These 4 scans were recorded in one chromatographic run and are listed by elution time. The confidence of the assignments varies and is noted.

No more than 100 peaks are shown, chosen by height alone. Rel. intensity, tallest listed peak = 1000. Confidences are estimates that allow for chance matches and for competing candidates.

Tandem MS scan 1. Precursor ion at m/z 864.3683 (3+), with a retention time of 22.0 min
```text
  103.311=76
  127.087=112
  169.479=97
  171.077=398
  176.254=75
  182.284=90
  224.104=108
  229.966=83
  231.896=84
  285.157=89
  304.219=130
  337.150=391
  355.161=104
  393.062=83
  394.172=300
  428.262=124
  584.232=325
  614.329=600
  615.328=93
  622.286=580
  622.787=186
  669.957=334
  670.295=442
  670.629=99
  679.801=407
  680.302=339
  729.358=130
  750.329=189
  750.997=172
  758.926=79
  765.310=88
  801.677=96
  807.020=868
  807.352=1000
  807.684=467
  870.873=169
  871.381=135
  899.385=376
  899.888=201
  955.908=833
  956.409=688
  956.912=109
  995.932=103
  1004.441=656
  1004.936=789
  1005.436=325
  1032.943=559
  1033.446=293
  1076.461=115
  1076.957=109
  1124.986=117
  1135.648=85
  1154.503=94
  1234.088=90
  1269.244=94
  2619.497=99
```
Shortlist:
- GDP[Oxidation]GPSGPP[Oxidation]GPP[Oxidation]GDDGERGDDGEVGPR: 35%
What each peak is:
  171.077 int. P[Oxidation]G
  355.161 int. P[Oxidation]GPS
  428.262 y4
  584.232 b7
  614.329 y6
  615.328 y6 iso1
  622.286 y12(2+)
  622.787 y12(2+) iso1
  679.801 y13(2+)
  680.302 y13(2+) iso1
  729.358 y7
  807.020 y25(3+)
  807.352 y25(3+) iso1
  807.684 y25(3+) iso2
  870.873 y17(2+)
  871.381 y17(2+) iso1
  899.385 y18(2+)
  899.888 y18(2+) iso1
  955.908 y19(2+)
  956.409 y19(2+) iso1
  956.912 y19(2+) iso2
  995.932 y20-17(2+)
  1004.441 y20(2+)
  1004.936 y20(2+) iso1
  1005.436 y20(2+) iso2
  1032.943 y21(2+)
  1033.446 y21(2+) iso1
  1076.461 y22(2+)
  1076.957 y22(2+) iso1
  1124.986 y23(2+)

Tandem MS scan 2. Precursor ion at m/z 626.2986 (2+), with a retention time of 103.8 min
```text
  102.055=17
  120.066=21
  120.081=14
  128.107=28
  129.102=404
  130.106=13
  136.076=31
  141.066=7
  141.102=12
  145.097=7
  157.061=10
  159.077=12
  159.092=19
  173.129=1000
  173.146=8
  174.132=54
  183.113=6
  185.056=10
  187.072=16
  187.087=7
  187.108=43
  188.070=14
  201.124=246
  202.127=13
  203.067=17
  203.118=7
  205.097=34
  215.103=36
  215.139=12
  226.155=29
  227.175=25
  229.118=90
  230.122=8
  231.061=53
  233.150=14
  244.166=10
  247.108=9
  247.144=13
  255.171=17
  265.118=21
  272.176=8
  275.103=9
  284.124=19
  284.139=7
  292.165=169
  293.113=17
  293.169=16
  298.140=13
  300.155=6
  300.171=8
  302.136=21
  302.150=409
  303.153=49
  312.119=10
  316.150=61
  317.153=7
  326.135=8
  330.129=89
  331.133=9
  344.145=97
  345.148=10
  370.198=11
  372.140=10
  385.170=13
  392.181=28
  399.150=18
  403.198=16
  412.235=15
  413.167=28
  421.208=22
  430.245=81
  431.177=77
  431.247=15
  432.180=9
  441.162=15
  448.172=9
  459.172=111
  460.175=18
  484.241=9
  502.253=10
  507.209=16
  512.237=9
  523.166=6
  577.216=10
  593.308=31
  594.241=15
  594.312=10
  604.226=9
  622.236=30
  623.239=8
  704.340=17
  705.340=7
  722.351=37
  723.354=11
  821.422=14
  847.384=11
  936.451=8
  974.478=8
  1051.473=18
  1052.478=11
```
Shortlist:
- SLDDVEYKPW: 99%
Formula: C58H82N12O19; Calculated mass: 1250.5819 Da; Intensity explained: 78%; Residues the ladder does not order: S1-L2
What each peak is:
  102.055 imm(E)
  136.076 imm(Y)
  159.092 imm(W)
  173.129 a2
  174.132 a2 iso1
  183.113 b2-18
  187.087 y1-18
  187.108 int. DV-28
  201.124 b2
  202.127 b2 iso1
  203.067 int. DD-28
  205.097 y1
  215.103 int. DV
  226.155 int. KP
  229.118 int. LD
  230.122 int. LD iso1
  231.061 int. DD
  265.118 int. EY-28
  275.103 int. EY-18
  284.139 y2-18
  292.165 int. YK
  293.113 int. EY
  293.169 int. YK iso1
  298.140 b3-18
  302.150 y2
  303.153 y2 iso1
  316.150 b3
  317.153 b3 iso1
  330.129 int. DDV
  331.133 int. DDV iso1
  344.145 int. LDD
  345.148 int. LDD iso1
  392.181 int. VEY
  403.198 int. EYK-18
  412.235 y3-18
  413.167 b4-18
  421.208 int. EYK
  430.245 y3
  431.177 b4
  431.247 y3 iso1
  432.180 b4 iso1
  459.172 int. DDVE
  460.175 int. DDVE iso1
  507.209 int. DVEY
  512.237 b5-18
  593.308 y4
  594.312 y4 iso1
  704.340 y5-18
  705.340 y5-18 iso1
  722.351 y5
  723.354 y5 iso1
  821.422 y6
  936.451 y7
  1051.473 y8
  1052.478 y8 iso1

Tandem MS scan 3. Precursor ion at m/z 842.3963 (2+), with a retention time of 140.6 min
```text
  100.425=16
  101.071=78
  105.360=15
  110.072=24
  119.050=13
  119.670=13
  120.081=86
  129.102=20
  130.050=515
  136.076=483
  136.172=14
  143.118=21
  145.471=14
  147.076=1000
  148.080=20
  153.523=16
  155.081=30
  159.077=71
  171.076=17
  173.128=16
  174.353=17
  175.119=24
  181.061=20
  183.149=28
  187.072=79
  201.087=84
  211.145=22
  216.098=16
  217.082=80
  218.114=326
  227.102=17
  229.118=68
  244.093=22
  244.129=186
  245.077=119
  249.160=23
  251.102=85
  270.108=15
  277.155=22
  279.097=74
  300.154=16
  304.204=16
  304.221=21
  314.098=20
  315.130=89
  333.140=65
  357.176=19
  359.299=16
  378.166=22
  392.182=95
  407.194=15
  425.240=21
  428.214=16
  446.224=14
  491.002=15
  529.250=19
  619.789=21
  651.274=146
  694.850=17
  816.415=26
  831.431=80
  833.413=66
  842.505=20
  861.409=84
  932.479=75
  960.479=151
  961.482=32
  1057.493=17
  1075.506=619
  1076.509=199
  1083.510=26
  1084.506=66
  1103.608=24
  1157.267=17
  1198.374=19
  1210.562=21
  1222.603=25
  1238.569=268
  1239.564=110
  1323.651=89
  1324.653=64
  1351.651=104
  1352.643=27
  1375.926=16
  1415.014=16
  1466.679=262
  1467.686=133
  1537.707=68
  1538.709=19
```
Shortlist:
- DESYRPIVDYIDAQ: 99%
Formula: C74H110N18O27; Calculated mass: 1682.7788 Da; Intensity explained: 85%; Residues the ladder does not order: D1-E2, S3-R5, P6-I7
What each peak is:
  101.071 imm(Q)
  130.050 y1-17
  136.076 imm(Y)
  147.076 y1
  148.080 y1 iso1
  159.077 int. DA-28
  183.149 int. PI-28
  187.072 int. DA
  201.087 y2-17
  211.145 int. PI
  217.082 a2
  218.114 y2
  229.118 int. ID
  245.077 b2
  249.160 int. YI-28
  251.102 int. SY
  277.155 int. YI
  279.097 int. DY
  300.154 int. IDA
  314.098 b3-18
  315.130 y3-18
  333.140 y3
  378.166 int. VDY
  392.182 int. DYI
  425.240 int. PIVD
  428.214 y4-18
  446.224 y4
  529.250 b9-18(2+)
  619.789 b10(2+)
  651.274 b5
  833.413 a7
  861.409 b7
  932.479 a8
  960.479 b8
  961.482 b8 iso1
  1057.493 b9-18
  1075.506 b9
  1076.509 b9 iso1
  1238.569 b10
  1239.564 b10 iso1
  1323.651 a11
  1324.653 a11 iso1
  1351.651 b11
  1352.643 b11 iso1
  1466.679 b12
  1467.686 b12 iso1
  1537.707 b13
  1538.709 b13 iso1

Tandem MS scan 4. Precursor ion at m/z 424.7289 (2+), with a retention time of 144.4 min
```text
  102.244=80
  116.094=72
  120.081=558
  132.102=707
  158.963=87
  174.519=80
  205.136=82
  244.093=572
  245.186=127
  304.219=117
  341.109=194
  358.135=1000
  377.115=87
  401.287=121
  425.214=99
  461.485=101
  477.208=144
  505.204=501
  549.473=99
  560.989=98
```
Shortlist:
- DQNFVIL: 99%
Formula: C39H61N9O12; Calculated mass: 847.4440 Da; Intensity explained: 77%; Residues the ladder does not order: D1-Q2
What each peak is:
  120.081 imm(F)
  132.102 y1
  244.093 b2
  245.186 y2
  341.109 b3-17
  358.135 b3
  477.208 a4
  505.204 b4

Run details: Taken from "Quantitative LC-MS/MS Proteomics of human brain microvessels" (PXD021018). Taxonomy: Homo sapiens. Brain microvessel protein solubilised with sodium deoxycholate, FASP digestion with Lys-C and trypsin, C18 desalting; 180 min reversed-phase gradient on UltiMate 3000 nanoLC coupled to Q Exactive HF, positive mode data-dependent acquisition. Conditions of this sample: material: brain microvessels; extract: tryptic peptides (FASP). Digested with trypsin. Spectra were recorded on Q Exactive HF using HCD fragmentation.